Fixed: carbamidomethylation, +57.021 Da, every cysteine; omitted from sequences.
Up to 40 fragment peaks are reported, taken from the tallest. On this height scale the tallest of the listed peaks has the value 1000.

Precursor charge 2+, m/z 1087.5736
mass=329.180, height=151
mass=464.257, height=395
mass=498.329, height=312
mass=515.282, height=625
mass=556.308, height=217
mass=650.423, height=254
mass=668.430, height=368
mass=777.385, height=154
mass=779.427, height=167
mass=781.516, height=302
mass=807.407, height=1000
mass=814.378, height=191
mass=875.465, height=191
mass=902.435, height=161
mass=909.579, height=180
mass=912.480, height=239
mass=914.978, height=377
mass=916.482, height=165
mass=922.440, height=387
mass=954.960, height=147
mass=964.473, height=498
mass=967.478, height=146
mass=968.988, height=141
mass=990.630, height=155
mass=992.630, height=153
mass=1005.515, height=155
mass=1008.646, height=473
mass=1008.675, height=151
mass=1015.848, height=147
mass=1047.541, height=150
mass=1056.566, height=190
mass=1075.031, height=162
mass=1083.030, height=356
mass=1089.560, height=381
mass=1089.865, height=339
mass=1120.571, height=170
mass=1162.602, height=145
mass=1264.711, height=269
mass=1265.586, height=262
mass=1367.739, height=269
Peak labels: 464.257 y4+, 807.407 y7+, 922.440 y8+, 1265.586 y11+, 498.329 b5+, 668.430 b7+, 781.516 b8+, 909.579 b9+, 1367.739 b13+, 650.423 b7-H2O+
Peptide: VLSVVGILQDEVDPM[Oxidation]VSVMK, probability 85% / VLSVVGILQDEVDPMVSVM[Oxidation]K, probability 5%
Too few site-determining ions to place the modification firmly.
Formula: C95H164N22O31S2 | Monoisotopic mass: 2173.1374 Da | Mass error: -2.2 ppm | Cleavages seen: 7 of 19 | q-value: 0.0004 | Observed mass: 2173.133 Da | Residues whose order the peaks leave open: V1-V5, G6-I7, D10-V12, P14-V16, S17-K20

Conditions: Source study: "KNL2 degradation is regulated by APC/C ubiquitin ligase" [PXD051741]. Sample source (organism): Arabidopsis thaliana. Protease: trypsin. Acquisition instrument: maXis.